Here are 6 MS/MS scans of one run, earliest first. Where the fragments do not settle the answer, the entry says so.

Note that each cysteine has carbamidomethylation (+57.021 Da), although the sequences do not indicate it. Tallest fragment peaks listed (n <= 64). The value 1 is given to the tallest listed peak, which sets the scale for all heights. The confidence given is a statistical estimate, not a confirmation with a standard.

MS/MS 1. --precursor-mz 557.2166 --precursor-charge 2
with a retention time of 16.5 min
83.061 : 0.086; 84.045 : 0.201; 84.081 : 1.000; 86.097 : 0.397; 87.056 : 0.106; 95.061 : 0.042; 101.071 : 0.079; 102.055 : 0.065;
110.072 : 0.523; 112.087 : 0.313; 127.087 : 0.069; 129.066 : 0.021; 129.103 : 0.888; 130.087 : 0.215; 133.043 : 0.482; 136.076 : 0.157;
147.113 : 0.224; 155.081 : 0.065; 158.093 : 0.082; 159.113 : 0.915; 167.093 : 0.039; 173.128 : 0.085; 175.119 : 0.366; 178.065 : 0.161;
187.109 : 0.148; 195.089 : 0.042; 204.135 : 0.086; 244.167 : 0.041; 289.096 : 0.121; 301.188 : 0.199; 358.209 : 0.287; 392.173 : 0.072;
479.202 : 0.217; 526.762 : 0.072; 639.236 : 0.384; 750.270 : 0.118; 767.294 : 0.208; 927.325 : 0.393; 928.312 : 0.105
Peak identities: y1 175.119, y3 392.173, y4 479.202, y5 639.236, y6 767.294, y7 927.325, b2 187.109, y1-17 158.093, y6-17 750.270, a2 159.113, immonium Q-17 84.045, immonium Q 101.071, immonium R-17 112.087, immonium C(cam) 133.043
Sequence: SVCQCSGCR, 99%
Mass error: +2.3 ppm | Precursor neutral mass: 1112.419 Da | Residues whose order the peaks leave open: S1-V2, G7-C8

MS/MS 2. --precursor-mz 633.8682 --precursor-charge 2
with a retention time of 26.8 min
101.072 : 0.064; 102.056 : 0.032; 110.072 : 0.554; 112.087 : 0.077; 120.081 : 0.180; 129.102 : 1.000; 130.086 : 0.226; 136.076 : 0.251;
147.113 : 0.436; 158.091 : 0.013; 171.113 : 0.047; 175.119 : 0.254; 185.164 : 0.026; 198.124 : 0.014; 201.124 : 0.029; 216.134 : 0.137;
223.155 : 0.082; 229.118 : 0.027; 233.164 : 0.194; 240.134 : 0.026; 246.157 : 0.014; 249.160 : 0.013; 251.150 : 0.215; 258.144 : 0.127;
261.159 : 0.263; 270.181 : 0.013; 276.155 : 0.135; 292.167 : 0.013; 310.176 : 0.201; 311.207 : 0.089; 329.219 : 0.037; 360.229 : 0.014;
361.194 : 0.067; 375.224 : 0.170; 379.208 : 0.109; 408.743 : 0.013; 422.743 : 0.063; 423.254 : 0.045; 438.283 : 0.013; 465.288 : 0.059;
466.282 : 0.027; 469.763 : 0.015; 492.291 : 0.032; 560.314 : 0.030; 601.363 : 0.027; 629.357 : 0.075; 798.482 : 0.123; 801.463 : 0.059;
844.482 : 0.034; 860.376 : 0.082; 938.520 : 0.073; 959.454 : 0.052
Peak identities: y1 147.113, y2 310.176, y3 423.254, y4 560.314, y6 801.463, y7 938.520, y7^2+ 469.763, b2 216.134, b3 329.219, b4 466.282, b7 844.482, b7^2+ 422.743, y1-18 129.102, y1-17 130.086, y2-18 292.167, b2-18 198.124, b3-18 311.207, a4 438.283, HLQ internal 379.208, LHLQ internal 492.291, immonium Q 101.072, immonium H 110.072, immonium Y 136.076
Sequence: SKLHLQHLYK, 99%
Mass error: -2.0 ppm | Precursor neutral mass: 1265.722 Da | Residues whose order the peaks leave open: S1-K2, L5-Q6

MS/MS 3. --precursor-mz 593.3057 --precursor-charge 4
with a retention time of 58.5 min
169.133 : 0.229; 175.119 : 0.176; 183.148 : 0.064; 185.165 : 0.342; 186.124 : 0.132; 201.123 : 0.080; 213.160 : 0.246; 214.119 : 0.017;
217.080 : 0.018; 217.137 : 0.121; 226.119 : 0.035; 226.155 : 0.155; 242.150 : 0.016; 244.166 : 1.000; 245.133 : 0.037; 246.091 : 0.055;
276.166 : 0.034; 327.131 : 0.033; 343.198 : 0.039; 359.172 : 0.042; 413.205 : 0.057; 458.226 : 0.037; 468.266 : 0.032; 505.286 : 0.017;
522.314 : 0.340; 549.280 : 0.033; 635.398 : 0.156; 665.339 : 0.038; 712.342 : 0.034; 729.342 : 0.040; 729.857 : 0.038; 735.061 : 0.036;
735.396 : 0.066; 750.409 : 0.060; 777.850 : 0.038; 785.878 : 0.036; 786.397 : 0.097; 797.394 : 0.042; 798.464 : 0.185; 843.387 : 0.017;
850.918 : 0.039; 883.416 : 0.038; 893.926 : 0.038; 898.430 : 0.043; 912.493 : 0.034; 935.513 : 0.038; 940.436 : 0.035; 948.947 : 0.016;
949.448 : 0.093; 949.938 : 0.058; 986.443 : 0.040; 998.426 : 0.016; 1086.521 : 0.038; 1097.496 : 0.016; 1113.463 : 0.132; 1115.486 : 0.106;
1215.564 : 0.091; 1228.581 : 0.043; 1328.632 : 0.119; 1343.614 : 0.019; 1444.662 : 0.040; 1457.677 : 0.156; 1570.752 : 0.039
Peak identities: y2 244.166, y11^2+ 665.339, y12^2+ 729.857, y13^2+ 786.397, y14^2+ 850.918, b2 213.160, b8 912.493, y2-18 226.155, a2 185.165, LQT internal 343.198, LQTD internal 458.226
Sequence: VLQTDIELEERVEDDVKDPK, 70%; alternatively VLQTDLELEERVEDDVKDPK, 20%
These differ only by I and L, which have the same mass.
Precursor neutral mass: 2369.194 Da
Apparently also in the isolation window: IMNVLGEPIDERGEIKTEHYLPIHR/5 at m/z 592.71, with y1 175.119, b2 245.133, b3 359.172, y4 522.314, y5 635.398, y6 798.464

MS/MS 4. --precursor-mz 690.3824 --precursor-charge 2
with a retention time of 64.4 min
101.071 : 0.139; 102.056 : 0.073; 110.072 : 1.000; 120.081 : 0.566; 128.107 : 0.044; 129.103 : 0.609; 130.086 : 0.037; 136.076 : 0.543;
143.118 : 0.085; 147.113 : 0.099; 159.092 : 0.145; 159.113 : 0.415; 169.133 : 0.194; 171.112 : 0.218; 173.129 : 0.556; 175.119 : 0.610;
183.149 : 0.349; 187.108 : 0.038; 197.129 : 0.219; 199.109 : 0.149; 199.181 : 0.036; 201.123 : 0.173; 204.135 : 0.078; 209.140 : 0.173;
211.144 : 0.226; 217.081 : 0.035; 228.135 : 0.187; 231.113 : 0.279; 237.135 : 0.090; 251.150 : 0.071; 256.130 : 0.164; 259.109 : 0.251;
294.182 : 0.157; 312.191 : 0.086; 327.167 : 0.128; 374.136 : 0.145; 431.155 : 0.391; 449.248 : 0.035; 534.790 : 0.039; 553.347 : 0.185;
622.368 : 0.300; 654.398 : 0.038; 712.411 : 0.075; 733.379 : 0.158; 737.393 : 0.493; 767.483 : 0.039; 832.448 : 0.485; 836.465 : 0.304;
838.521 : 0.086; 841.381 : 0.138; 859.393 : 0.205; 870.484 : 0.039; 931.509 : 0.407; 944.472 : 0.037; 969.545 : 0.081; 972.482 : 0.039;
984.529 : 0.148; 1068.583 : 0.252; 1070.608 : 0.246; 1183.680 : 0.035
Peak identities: y1 175.119, y5 733.379, y6 832.448, y7 931.509, y8 1068.583, y8^2+ 534.790, b2 199.109, b3 312.191, b4 449.248, b3-18 294.182, a2 171.112, immonium H 110.072, immonium W 159.092
Sequence: TPIHVVWSWVR, 99%
Mass error: -0.5 ppm | Protein match: ER lumen protein retaining receptor family protein (At4g38790, Q8LD89) | Precursor neutral mass: 1378.750 Da | Residues whose order the peaks leave open: T1-P2, W7-V10

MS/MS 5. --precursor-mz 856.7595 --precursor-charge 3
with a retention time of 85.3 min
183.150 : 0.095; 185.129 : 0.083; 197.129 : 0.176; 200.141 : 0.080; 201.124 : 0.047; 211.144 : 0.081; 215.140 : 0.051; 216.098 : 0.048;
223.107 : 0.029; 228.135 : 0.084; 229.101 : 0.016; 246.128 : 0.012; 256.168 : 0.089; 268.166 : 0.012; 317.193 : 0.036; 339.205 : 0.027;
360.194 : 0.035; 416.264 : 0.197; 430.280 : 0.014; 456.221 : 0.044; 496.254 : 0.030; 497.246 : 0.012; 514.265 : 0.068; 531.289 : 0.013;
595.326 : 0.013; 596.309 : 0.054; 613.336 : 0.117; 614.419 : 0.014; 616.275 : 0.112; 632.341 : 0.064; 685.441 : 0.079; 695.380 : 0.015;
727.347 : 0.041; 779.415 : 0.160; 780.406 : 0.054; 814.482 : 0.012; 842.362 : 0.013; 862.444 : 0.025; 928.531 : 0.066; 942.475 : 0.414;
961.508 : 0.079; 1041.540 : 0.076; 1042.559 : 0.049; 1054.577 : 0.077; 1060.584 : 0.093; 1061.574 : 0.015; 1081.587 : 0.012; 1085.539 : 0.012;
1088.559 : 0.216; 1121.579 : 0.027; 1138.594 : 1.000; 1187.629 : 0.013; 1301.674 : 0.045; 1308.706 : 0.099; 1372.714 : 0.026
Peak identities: y3 416.264, y4 531.289, y5 632.341, y6 779.415, y7 942.475, y8 1041.540, y9 1138.594, y11 1308.706, b2 228.135, b5 514.265, b6 613.336, y9-17 1121.579, b5-18 496.254, b6-18 595.326, b6-17 596.309, b7-17 695.380, a2 200.141, IP-28 internal 183.150, PV internal 197.129, IP internal 211.144, NT internal 216.098, GIP internal 268.166, PVY internal 360.194
Sequence: NLNTAVVDCCIGIPVYFTDLQR, 99%
Mass error: +2.1 ppm | Precursor neutral mass: 2567.257 Da | Residues whose order the peaks leave open: N1-L2, N3-A5, V7-I11, G12-I13, L20-R22

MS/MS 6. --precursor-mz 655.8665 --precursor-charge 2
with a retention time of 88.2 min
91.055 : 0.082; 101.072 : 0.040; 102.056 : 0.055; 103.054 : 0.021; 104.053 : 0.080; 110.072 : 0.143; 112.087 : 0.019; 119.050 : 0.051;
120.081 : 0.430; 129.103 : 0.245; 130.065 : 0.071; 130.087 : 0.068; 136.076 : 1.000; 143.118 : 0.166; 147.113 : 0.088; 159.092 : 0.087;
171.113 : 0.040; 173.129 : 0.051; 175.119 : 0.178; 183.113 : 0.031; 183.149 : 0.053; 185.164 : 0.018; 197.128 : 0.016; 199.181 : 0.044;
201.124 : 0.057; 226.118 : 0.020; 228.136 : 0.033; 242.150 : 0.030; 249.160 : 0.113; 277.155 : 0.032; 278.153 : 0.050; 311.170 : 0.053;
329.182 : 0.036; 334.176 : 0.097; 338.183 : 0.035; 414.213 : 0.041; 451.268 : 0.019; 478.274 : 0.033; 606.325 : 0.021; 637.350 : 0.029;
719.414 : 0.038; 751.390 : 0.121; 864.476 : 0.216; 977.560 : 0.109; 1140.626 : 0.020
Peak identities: y1 175.119, y2 338.183, y3 451.268, y4 637.350, y5 751.390, y6 864.476, y7 977.560, y8 1140.626, b2 171.113, b3 334.176, a2 143.118, IN internal 228.136, LY-28 internal 249.160, LY internal 277.155, INW internal 414.213, immonium R-17 112.087, immonium Y 136.076, immonium W 159.092
Sequence: GLYIINWIYR, 50%; alternatively GLYILNWIYR, 50%
These differ only by I and L, which have the same mass.
Precursor neutral mass: 1309.718 Da

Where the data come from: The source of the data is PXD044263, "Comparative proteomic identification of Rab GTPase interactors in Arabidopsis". Sample source (organism): Arabidopsis thaliana. Recorded for this sample: strain: Col-0; material: roots; treatment: naphthyl acetic acid; dose: 5 µM; time: 3 days after treatment (17 days growth); medium: 0.3x Murashige and Skoog, 1% sucrose, liquid; extract: anti-GFP co-immunoprecipitation of crosslinked microsomes. The protein sample was treated with trypsin for digestion. Instrument = Q Exactive.